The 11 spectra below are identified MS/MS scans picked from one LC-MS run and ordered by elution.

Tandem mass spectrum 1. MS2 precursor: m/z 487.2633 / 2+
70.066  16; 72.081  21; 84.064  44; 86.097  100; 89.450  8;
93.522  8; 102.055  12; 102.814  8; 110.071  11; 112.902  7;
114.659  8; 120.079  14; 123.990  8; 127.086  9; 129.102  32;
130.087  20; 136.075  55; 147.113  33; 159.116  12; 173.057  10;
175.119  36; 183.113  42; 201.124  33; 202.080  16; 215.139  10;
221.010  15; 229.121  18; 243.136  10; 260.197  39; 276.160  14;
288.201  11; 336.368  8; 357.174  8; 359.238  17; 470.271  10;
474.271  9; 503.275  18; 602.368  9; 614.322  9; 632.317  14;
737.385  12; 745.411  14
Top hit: EVIENLEK
Conf.: high, 99%
Could also be: nothing close
Modified residues: none
Bonds covered: 5 of 7
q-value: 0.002
Peak annotations:
y1	147.113
y2	276.160
y4	503.275
y5	632.317
y6	745.411
b2	229.121
y1-H2O	129.102
y1-NH3	130.087
y4-H2O(2+)	243.136
y5-H2O	614.322
a1	102.055
a2	201.124
int IEN	357.174
Imm-V	72.081
Imm-L/I	86.097

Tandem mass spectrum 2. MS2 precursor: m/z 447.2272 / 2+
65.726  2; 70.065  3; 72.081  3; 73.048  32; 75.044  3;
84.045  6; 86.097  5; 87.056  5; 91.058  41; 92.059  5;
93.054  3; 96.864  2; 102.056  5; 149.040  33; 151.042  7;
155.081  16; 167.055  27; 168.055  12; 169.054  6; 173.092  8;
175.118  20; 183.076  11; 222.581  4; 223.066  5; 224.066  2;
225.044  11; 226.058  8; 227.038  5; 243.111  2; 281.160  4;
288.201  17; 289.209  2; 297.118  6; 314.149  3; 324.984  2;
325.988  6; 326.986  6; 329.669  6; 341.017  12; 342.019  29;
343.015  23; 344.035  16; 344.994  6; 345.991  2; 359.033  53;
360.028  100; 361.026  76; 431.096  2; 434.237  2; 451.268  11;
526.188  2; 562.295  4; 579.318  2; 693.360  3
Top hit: EANQYLR
Conf.: fairly high, 90%
Could also be: nothing close
Modified residues: none
Bonds covered: 5 of 6
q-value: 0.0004
Peak annotations:
y1	175.118
y2	288.201
y3	451.268
y4	579.318
y5	693.360
y3-NH3	434.237
y4-NH3	562.295
b2-H2O	183.076
b3-H2O	297.118
a1	102.056
a2	173.092
Imm-E-H2O	84.045
Imm-L/I	86.097
Imm-N	87.056

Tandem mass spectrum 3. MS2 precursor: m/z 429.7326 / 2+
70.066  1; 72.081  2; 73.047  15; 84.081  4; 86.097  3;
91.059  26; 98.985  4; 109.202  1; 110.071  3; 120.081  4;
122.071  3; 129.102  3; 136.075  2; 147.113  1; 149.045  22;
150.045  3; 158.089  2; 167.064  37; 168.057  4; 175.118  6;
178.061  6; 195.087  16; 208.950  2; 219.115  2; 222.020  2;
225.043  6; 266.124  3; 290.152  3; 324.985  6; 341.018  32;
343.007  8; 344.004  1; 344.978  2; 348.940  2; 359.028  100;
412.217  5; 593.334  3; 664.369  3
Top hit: GHAFAISR
Conf.: fairly high, 90%
Could also be: nothing close
Modified residues: none
Bonds covered: 3 of 7
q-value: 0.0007
Peak annotations:
y1	175.118
y5	593.334
y6	664.369
b2	195.087
b3	266.124
y1-NH3	158.089
b6-H2O(2+)	290.152
Imm-L/I	86.097
Imm-H	110.071
Imm-F	120.081

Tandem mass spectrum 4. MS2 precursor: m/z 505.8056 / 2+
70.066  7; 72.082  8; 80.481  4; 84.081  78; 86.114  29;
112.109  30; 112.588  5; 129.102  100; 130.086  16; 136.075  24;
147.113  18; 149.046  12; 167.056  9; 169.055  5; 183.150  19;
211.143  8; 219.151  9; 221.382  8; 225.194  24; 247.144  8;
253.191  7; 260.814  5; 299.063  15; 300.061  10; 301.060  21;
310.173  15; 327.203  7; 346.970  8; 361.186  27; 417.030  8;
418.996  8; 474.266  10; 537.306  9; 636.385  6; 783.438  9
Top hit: KVFVNLYK
Conf.: high, 99%
Could also be: nothing close
Modified residues: none
Bonds covered: 4 of 7
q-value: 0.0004
Peak annotations:
y1	147.113
y2	310.173
y4	537.306
y6	783.438
y1-H2O	129.102
y1-NH3	130.086
b2-NH3	211.143
Imm-V	72.082
Imm-K-NH3	84.081
Imm-Y	136.075

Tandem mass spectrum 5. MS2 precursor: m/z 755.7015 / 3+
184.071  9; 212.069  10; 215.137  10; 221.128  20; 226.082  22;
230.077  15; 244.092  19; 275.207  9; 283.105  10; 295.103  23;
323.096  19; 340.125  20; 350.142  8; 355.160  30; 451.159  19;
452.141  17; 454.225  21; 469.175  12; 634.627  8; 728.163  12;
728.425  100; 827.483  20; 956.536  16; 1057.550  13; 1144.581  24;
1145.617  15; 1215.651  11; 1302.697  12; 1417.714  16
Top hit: ENGGEITFDSASTEVPEQVKK
Conf.: fairly high, 90%
Could also be: nothing close
Modified residues: none
Bonds covered: 8 of 20
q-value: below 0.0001
Peak annotations:
y2	275.207
y6	728.425
y7	827.483
y8	956.536
y11	1215.651
y12	1302.697
y13	1417.714
b2	244.092
b2-H2O	226.082
b3-H2O	283.105
b4-H2O	340.125
int IT	215.137
int PEQ	355.160
int VPEQ	454.225

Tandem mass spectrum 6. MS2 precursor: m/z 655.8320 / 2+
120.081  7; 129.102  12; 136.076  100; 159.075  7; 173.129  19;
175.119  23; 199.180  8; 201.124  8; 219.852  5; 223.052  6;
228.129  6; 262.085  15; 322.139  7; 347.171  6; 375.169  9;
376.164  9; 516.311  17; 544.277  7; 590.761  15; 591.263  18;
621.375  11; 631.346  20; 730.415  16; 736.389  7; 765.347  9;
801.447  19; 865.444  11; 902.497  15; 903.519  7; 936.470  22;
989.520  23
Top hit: TGYSTAVDVLER
Conf.: high, 99%
Could also be: nothing close
Modified residues: none
Bonds covered: 8 of 11
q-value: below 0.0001
Peak annotations:
y1	175.119
y4	516.311
y5	631.346
y6	730.415
y7	801.447
y8	902.497
y9	989.520
b2	159.075
b3	322.139
Imm-Y	136.076

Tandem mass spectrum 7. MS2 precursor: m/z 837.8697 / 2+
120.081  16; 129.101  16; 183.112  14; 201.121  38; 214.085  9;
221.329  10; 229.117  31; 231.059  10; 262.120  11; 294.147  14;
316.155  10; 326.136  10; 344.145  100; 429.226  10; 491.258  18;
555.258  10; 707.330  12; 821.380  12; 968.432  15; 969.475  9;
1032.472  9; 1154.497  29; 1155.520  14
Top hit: IDDIGEFNSENFM[Oxidation]K
Conf.: fairly high, 90%
Could also be: nothing close
Modified residues: oxidation on M13
Bonds covered: 4 of 13
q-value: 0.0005
Peak annotations:
y2	294.147
y4	555.258
b2	229.117
b3	344.145
y1-H2O	129.101
y4-CH4SO	491.258
y7-CH4SO	821.380
b3-H2O	326.136
a2	201.121
a3	316.155
int DD	231.059
int FN	262.120
Imm-F	120.081

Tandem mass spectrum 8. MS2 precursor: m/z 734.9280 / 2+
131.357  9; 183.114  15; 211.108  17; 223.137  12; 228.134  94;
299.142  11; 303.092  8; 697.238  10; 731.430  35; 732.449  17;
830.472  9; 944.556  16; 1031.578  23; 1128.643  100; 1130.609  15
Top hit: LNIPSNVTSGVIVR
Conf.: fairly high, 90%
Could also be: nothing close
Modified residues: none
Bonds covered: 5 of 13
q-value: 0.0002
Peak annotations:
y7	731.430
y9	944.556
y10	1031.578
y11	1128.643
b2	228.134
b2-NH3	211.108

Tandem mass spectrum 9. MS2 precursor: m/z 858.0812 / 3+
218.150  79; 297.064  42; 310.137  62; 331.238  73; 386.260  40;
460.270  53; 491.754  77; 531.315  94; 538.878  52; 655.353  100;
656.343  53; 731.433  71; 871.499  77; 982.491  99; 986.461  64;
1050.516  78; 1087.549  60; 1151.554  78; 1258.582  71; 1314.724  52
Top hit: KFHELPTEFEYTDGM[Oxidation]TVAEIAK
Conf.: fairly high, 90%
Could also be: nothing close
Modified residues: oxidation on M15
Bonds covered: 9 of 21
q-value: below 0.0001
Peak annotations:
y2	218.150
y3	331.238
y4	460.270
y5	531.315
y7	731.433
y10	1050.516
y11	1151.554
b5	655.353
b8	982.491
b8(2+)	491.754

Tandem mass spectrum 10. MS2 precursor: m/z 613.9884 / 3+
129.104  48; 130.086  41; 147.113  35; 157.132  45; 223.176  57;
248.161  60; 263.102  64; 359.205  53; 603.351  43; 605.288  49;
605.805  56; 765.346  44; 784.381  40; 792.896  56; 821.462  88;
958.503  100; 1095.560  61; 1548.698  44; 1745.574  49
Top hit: AAIDFLNHHFANLQTK
Conf.: fairly high, 90%
Could also be: nothing close
Modified residues: none
Bonds covered: 7 of 15
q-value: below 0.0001
Peak annotations:
y1	147.113
y2	248.161
y5	603.351
y7	821.462
y8	958.503
y9	1095.560
y13(2+)	792.896
y1-H2O	129.104
y1-NH3	130.086
y13-NH3(2+)	784.381
int DF	263.102

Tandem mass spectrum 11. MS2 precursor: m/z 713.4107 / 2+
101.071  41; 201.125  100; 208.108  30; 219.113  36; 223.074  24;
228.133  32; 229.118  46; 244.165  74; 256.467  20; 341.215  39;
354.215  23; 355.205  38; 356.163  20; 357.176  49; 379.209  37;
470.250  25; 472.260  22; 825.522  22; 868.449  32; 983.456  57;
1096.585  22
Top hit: DLQLMINLLQPK
Conf.: fairly high, 90%
Could also be: nothing close
Modified residues: none
Bonds covered: 4 of 11
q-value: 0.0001
Peak annotations:
y2	244.165
y7	825.522
b2	229.118
b3	357.176
y3-H2O	354.215
a2	201.125
int INL	341.215
int LMIN	472.260
Imm-Q	101.071

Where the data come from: Species in the dataset: Streptococcus pneumoniae TIGR4 and Streptococcus pneumoniae D39. Cell lysates of Streptococcus pneumoniae strains TIGR4, a TIGR4 prp deletion mutant and D39 were fractionated by size-exclusion chromatography to identify an unknown protease. Protein bands from SDS-PAGE of the collected fractions were excised and identified by LC-MS/MS. Peptides were produced with trypsin as the protease. Acquired on Q Exactive HF.